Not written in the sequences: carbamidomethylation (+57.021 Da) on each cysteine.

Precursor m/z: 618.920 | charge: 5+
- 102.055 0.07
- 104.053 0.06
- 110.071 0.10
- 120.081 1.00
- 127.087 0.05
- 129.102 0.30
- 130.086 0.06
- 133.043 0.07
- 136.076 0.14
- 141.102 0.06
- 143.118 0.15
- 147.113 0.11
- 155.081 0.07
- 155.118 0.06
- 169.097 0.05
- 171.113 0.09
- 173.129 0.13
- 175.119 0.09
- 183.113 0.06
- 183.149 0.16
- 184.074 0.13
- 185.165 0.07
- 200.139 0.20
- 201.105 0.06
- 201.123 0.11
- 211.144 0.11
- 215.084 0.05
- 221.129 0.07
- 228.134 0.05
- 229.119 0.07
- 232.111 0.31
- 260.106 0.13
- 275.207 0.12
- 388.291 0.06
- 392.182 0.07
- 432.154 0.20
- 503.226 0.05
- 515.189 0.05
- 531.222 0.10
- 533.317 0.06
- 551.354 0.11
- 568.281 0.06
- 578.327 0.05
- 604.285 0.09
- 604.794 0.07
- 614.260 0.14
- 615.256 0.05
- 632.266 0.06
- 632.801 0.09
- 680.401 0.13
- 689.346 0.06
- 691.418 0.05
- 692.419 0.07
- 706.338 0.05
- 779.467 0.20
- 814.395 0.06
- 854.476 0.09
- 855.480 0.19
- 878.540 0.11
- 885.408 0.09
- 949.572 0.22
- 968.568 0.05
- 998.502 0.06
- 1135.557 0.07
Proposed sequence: CVGDVTFGPMLAHKAEEEAVAVVEYIKK (very likely, 90%)
Elemental formula: C138H220N34O42S2
Share of listed intensity explained: 68%
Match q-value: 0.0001
Source protein: Dihydrolipoyl dehydrogenase (NCU02407, Q7S477)
Protein's organism: Neurospora crassa
Order not fixed by the main ion series: C1-V2, G3-D4, F7-V20
Assigned peaks: imm E 102.055; imm M 104.053; imm H 110.071; imm F 120.081; internal GP-CO 127.087; y1-H2O 129.102; y1-NH3 130.086; a1 133.043; imm Y 136.076; internal AV-CO 143.118; y1 147.113; internal GP 155.081; internal AV 171.113; internal VT-CO 173.129; internal VT-H2O 183.113; internal KA 200.139; internal VT 201.123; internal VE 229.119; a2 232.111; b2 260.106; y2 275.207; y3 388.291; internal VEY 392.182; b4 432.154; a5 503.226; b5 531.222; y4 551.354; b6-H2O 614.260; b6 632.266; y5 680.401; y6 779.467; y7 878.540; y8 949.572

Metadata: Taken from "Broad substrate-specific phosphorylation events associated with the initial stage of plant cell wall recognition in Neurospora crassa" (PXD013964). Sample: Neurospora crassa. Sample details: strain: FGSC 2489; genotype: wild type; medium: Vogel's salts, pre-grown on 2% sucrose; treatment: glucomannodextrins; dose: 2 mM; time: 2 minute. For digestion, trypsin was used. MS used: Q Exactive.